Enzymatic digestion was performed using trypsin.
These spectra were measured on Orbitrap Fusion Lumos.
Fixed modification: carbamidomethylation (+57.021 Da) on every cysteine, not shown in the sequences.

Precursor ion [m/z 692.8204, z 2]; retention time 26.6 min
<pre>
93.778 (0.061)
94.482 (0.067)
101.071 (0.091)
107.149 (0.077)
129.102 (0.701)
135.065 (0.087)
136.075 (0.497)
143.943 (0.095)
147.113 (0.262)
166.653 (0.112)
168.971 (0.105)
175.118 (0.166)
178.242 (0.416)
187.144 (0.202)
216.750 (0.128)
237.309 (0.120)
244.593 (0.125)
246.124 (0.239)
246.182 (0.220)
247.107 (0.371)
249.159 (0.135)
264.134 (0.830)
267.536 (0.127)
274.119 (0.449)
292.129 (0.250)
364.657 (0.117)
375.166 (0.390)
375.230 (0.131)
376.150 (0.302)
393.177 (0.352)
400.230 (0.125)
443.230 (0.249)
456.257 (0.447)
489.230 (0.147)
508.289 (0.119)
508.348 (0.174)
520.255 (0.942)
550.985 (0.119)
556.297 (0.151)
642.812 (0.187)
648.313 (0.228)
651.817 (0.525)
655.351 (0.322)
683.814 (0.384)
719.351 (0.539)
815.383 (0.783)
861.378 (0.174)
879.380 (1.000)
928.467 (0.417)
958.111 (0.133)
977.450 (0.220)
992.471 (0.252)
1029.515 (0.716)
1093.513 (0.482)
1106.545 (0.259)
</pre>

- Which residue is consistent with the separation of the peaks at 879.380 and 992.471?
  Here the gap is 113.091, a match for leucine or isoleucine (L/I) with its residue mass of 113.084.

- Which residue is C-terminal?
  R (arginine).

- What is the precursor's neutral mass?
  From (m/z − 1.00728) × 2 we get 1383.626 Da.

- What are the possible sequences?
  QYTICAQPM[Oxidation]TR (prob. 99%)

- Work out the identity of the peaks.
  101.07 [a1] | 136.08 [immonium Y] | 175.12 [y1] | 264.13 [a2] | 274.12 [b2-H2O] | 292.13 [b2] | 375.17 [b3-H2O] | 376.15 [b3-NH3] | 393.18 [b3] | 456.26 [y4-CH4SO] | 489.23 [b4-NH3] | 520.26 [y4] | 648.31 [y5] | 655.35 [y6-CH4SO] | 683.81 [p-H2O^2] | 719.35 [y6] | 815.38 [y7-CH4SO] | 861.38 [y7-H2O] | 879.38 [y7] | 928.47 [y8-CH4SO] | 992.47 [y8] | 1029.52 [y9-CH4SO] | 1093.51 [y9]

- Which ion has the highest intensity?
  The peak at m/z 879.380 belongs to y7, i.e. the last 7 residues (CAQPMTR), charge 1+.

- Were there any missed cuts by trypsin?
  No missed cleavages.